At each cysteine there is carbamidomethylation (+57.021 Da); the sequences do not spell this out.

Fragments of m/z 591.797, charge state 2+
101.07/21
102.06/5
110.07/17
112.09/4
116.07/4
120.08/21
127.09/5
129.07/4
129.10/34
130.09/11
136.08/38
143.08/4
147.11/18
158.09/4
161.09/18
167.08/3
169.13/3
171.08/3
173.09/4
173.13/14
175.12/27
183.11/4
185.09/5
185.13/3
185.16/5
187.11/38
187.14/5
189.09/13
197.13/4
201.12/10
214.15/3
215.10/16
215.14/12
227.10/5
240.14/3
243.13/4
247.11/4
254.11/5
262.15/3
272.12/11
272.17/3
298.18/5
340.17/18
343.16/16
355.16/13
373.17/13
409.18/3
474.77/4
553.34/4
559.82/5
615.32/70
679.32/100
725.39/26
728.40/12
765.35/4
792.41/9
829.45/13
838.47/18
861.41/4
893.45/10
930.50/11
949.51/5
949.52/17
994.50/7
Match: TSTTLPM[Oxidation]YPR
Assignment confidence: very high, 99%
Monoisotopic mass: 1181.5751 Da | Share of listed intensity explained: 48% | Protein: Phosphoinositide-binding protein, putative (Tb09.211.4240, Q38D86) | Protein positions: 33-42 | Protein's organism: Trypanosoma brucei | Observed mass: 1181.579 Da | Order taken from the database: T1-S2, P6-Y8
Matched peaks:
112.09: imm R-NH3
136.08: imm Y
158.09: y1-NH3
161.09: a2
171.08: b2-H2O
175.12: y1
189.09: b2
272.12: b3-H2O
272.17: y2
340.17: y5(2+)
373.17: b4-H2O
615.32: y5-CH4SO
679.32: y5
728.40: y6-CH4SO
792.41: y6
829.45: y7-CH4SO
893.45: y7
930.50: y8-CH4SO
994.50: y8

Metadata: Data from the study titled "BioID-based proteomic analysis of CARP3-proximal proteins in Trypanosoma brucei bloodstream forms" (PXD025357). The sample is from Trypanosoma brucei. Conditions of this sample: material: cells; time: bloodstream form. Proteins were subjected to digestion with trypsin. MS/MS acquired on Q Exactive. The software merged each recognised isotope cluster into one peak at charge 1.